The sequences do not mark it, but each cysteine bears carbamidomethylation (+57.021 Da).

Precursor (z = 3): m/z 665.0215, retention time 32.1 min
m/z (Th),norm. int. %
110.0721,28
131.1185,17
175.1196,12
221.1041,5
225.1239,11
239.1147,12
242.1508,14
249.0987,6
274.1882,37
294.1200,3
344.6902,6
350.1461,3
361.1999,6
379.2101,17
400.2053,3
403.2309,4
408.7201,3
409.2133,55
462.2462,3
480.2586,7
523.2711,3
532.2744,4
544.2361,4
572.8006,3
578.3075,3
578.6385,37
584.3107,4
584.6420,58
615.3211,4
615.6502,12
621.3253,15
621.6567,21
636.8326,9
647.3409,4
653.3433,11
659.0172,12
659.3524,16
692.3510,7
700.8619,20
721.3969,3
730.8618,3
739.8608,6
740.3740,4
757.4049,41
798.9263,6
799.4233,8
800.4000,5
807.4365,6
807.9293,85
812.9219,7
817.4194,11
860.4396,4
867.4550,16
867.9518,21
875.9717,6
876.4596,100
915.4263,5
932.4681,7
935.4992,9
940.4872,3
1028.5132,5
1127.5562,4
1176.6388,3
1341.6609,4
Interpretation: LQHTLQQVLDQ(deam)REEVR (very strong, 99%)
Elemental formula: C84H141N27O29 | Calculated mass: 1992.0389 Da | Mass error: +1.9 ppm | Intensity explained: 78% | Bond coverage: 14 of 15 | Taxon: Homo sapiens | Precursor neutral mass: 1992.043 Da | Order not fixed by the main ion series: L9-D10
Fragment annotation: 175.1196 -> y1; 274.1882 -> y2; 403.2309 -> y3; 532.2744 -> y4; 344.6902 -> y5(2+); 817.4194 -> y6; 409.2133 -> y6(2+); 523.2711 -> y8(2+); 572.8006 -> y9(2+); 636.8326 -> y10(2+); 700.8619 -> y11(2+); 757.4049 -> y12(2+); 807.9293 -> y13(2+); 876.4596 -> y14(2+); 584.6420 -> y14(3+); 940.4872 -> y15(2+); 242.1508 -> b2; 379.2101 -> b3; 480.2586 -> b4; 721.3969 -> b6; 1176.6388 -> b10; 653.3433 -> b11(2+); 860.4396 -> b14(2+); 800.4000 -> y6-17; 400.2053 -> y6-18(2+); 915.4263 -> y7-17; 1028.5132 -> y8-17; 692.3510 -> y11-17(2+); 798.9263 -> y13-18(2+); 867.4550 -> y14-18(2+); 867.9518 -> y14-17(2+); 225.1239 -> b2-17; 462.2462 -> b4-18; 659.0172 -> precursor-18(3+); 659.3524 -> precursor-17(3+); 221.1041 -> internal HT-18; 239.1147 -> internal HT; 544.2361 -> internal Q(deam)REE; 110.0721 -> immonium H; 799.4233 -> y13-18(2+) iso1

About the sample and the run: Origin (species): Homo sapiens. The proteins had been digested by trypsin. Fragmented by HCD.